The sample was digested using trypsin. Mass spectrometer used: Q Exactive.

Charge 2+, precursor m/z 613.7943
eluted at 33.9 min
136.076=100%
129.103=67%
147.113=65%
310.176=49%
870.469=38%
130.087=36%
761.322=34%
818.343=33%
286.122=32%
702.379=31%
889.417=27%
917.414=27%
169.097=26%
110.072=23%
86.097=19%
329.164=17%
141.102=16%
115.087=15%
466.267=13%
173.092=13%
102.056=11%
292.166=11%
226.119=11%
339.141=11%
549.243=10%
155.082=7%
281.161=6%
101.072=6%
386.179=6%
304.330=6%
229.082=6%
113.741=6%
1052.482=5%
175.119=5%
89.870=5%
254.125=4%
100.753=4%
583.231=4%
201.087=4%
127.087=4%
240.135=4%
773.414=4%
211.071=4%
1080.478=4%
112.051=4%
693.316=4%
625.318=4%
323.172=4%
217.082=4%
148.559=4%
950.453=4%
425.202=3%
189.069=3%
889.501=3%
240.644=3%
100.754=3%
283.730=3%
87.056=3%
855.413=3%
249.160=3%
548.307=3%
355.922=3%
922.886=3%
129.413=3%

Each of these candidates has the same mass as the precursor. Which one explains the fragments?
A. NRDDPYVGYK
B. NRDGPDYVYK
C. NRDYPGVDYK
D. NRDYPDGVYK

NRDYPDGVYK, listed as D. b and y ions that find a matching peak: 7 for A, 6 for B, 7 for C and 9 for D.

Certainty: very high, 99%
Annotation: a(1) = 87.056, y(1)-H2O = 129.103, y(1)-NH3 = 130.087, imm. Y = 136.076, y(1) = 147.113, b(2)-NH3 = 254.125, y(2)-H2O = 292.166, y(2) = 310.176, b(3) = 386.179, y(4) = 466.267, b(4) = 549.243, b(6) = 761.322, b(7) = 818.343, a(8) = 889.417, b(8) = 917.414, a(9) = 1052.482, b(9) = 1080.478
Likely also present: MGPAPAPGTSNVK/2 at m/z 613.81, with b(2) = 189.069, b(3) = 286.122, y(5) = 548.307, y(7) = 702.379, y(8) = 773.414, y(9) = 870.469